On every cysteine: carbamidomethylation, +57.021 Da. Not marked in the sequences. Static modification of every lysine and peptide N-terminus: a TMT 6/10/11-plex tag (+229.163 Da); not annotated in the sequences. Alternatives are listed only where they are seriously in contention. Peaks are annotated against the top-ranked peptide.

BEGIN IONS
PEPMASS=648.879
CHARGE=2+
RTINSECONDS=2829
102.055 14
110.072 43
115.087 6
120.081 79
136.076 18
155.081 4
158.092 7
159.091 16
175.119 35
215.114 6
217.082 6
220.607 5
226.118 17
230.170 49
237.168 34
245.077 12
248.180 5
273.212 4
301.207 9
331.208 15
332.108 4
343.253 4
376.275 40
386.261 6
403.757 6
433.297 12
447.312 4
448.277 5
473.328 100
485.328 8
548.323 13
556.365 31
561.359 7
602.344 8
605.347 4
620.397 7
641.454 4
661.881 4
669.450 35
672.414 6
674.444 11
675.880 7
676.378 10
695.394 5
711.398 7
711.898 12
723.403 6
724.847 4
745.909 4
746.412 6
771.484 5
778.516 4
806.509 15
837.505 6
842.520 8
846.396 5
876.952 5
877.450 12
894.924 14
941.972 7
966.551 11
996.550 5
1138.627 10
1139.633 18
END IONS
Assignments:
120.081: imm(F)
230.170: intact tag
175.119: y1
136.076: imm(Y)
331.208: y3
102.055: imm(E)
966.551: b6
674.444: b4
301.207: b1
158.092: y1-NH3
561.359: b3
215.114: y2-NH3
837.505: b5
996.550: y8
448.277: b2
273.212: a1
Putative peptide: AFLLYEVGR
Probability correct: 0.99
Other contenders: none in contention
PTMs: only the fixed ones
Calculated monoisotopic mass: 1295.7441 Da
Share of listed intensity explained: 31%
Cleavages seen: 7 of 8
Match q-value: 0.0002
Taxon: Oceanidesulfovibrio marinus
Observed mass: 1295.743 Da
Residues the ladder does not order: V7-G8

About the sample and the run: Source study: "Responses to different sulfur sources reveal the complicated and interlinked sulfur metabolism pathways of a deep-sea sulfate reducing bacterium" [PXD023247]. Source organism: Oceanidesulfovibrio marinus. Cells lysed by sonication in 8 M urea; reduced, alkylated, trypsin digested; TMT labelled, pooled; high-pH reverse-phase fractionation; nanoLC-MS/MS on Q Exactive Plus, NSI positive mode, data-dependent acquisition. The sample: run type: fraction series; strain: CS1; material: cells. Enzymatic digestion was performed using trypsin. The instrument in this experiment was Q Exactive Plus; ions were fragmented by HCD.